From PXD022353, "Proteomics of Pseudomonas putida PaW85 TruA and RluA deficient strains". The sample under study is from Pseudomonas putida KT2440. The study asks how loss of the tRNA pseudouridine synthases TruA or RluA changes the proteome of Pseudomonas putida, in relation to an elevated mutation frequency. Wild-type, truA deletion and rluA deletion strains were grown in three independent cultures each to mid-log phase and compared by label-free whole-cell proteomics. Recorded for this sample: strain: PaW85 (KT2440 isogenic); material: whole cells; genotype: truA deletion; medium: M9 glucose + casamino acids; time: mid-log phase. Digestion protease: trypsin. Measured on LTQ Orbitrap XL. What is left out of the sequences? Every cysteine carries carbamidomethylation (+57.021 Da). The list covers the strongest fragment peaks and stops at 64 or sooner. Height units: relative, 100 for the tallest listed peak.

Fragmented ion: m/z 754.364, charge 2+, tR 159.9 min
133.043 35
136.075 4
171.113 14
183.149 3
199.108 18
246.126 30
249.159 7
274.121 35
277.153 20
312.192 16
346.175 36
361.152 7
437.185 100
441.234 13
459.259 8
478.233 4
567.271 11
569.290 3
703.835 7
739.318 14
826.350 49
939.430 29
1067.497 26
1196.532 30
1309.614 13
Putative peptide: TPLEQLSGDNFMR, 70%; else TPIEQLSGDNFMR, 30%
I/L variants: identical fragment masses.
Measured neutral mass: 1506.713 Da
Matched peaks, assuming the first: a(2) = 171.113 | b(2) = 199.108 | b(3) = 312.192 | b(4) = 441.234 | y(4) = 567.271 | b(5) = 569.290 | y(12) 2+ = 703.835 | y(6) = 739.318 | y(7) = 826.350 | y(8) = 939.430 | y(9) = 1067.497 | y(10) = 1196.532 | y(11) = 1309.614